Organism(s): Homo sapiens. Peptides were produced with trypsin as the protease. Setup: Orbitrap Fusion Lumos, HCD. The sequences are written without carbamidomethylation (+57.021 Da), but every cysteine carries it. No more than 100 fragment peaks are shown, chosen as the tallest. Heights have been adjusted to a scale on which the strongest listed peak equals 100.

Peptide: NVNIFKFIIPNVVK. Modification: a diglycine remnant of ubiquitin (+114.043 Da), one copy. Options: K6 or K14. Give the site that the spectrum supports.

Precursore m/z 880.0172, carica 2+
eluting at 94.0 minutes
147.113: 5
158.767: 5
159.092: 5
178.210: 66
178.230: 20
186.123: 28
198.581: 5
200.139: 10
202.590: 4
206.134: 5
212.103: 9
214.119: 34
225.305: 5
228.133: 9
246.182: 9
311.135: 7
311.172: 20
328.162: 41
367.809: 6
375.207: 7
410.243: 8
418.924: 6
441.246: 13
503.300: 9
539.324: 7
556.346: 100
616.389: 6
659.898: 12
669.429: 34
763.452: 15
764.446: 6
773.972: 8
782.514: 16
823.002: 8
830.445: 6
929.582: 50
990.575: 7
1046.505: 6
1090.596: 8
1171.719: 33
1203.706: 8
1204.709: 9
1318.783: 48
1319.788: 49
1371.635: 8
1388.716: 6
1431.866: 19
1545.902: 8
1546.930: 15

Agreement with y5 at 556.346, y6 at 669.429 and y8 at 929.582 is found for K6 but not for K14. The site of modification is K6; the peptide is NVNIFK(gg)FIIPNVVK.

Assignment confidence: 0.99
Interpreted peaks: {"y5": 556.346, "y8": 929.582, "y10 M+1": 1319.788, "y10": 1318.783, "b3": 328.162, "y6": 669.429, "b2": 214.119, "y9": 1171.719, "a2": 186.123, "int PNV": 311.172, "y11": 1431.866, "y7": 782.514, "b4": 441.246, "y10^2": 659.898, "int NI-28": 200.139, "int NI": 228.133, "int IFK(gg)": 503.300, "int PN": 212.103, "y2": 246.182, "y12": 1545.902, "int PNVV": 410.243, "y13^2": 823.002, "b8": 1090.596, "y5-17": 539.324, "b3-17": 311.135, "b6": 830.445, "y1": 147.113}